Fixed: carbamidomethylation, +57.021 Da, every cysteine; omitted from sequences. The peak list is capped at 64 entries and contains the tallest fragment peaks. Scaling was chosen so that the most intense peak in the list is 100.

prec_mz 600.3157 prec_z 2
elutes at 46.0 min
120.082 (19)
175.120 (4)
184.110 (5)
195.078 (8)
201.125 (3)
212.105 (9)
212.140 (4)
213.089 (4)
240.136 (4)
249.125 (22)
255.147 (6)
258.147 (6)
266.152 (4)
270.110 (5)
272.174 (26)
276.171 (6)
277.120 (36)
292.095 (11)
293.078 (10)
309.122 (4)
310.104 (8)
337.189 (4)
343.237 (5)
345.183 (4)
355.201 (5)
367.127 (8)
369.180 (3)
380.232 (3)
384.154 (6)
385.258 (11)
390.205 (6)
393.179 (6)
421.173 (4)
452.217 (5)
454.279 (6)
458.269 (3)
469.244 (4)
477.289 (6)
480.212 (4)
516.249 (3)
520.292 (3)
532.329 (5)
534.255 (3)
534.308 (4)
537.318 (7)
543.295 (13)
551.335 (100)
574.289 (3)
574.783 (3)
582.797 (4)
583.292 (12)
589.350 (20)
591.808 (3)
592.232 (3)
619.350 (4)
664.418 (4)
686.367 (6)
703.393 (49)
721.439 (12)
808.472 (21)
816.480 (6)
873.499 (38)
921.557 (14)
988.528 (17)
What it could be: {"NPDGINGFLPR": "50%", "NPDGINGFIPR": "50%"}
The sequence fits with Ile and with Leu.
Precursor neutral mass: 1198.617 Da
Peak labels for the leading candidate:
120.082,immonium F
175.120,y1
184.110,a2
195.078,b2-NH3
212.105,b2
213.089,int(PD)
255.147,y2-NH3
270.110,int(PDG)
272.174,y2
309.122,b3-H2O
310.104,b3-NH3
367.127,b4-NH3
384.154,b4
385.258,y3
480.212,b5-NH3
532.329,y4
543.295,y10++
589.350,y5
591.808,parent-NH3++
686.367,y6-NH3
703.393,y6
816.480,y7
873.499,y8
988.528,y9

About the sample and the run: Origin (species): Homo sapiens. Fragmentation = HCD.